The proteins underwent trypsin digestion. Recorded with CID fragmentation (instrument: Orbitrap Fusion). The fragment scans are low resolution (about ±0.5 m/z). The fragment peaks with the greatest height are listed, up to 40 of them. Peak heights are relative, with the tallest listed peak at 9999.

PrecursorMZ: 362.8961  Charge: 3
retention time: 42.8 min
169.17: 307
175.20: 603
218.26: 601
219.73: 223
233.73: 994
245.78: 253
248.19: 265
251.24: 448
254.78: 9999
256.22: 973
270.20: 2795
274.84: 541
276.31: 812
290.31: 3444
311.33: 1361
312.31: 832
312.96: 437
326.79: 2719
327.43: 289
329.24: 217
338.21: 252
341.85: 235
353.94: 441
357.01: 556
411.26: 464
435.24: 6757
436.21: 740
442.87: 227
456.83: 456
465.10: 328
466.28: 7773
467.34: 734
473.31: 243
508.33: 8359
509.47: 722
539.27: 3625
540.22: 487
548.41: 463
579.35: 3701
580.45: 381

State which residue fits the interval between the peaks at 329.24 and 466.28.
Gap of 137.04 observed, consistent with residue mass 137.06 for histidine (H).

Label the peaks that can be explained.
175.20 [y1 +R], 411.26 [y3 +VH], 508.33 [y4 +P], 254.78 [y4++], 311.33 [y5++ +I], 329.24 [b1 +[+229.1629]-V], 466.28 [b2 +H], 233.73 [b2++], 579.35 [b3 +I], 290.31 [b3++], 456.83 [b6++ +PVH], 467.34 [b2 isotope], 509.47 [y4 isotope], 580.45 [b3 isotope]

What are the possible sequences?
1) [+229.1629]-VHIPVHR, 99%

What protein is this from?
Eukaryotic translation initiation factor 2 alpha kinase (PAPYR_934, A0ABQ8UT59), residues 1040 to 1046.

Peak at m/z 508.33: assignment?
m/z 508.33, ion y4, the last 4 residues (PVHR), charge 1+.

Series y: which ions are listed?
y1, y3, y4 and y5.

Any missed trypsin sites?
No missed cleavages.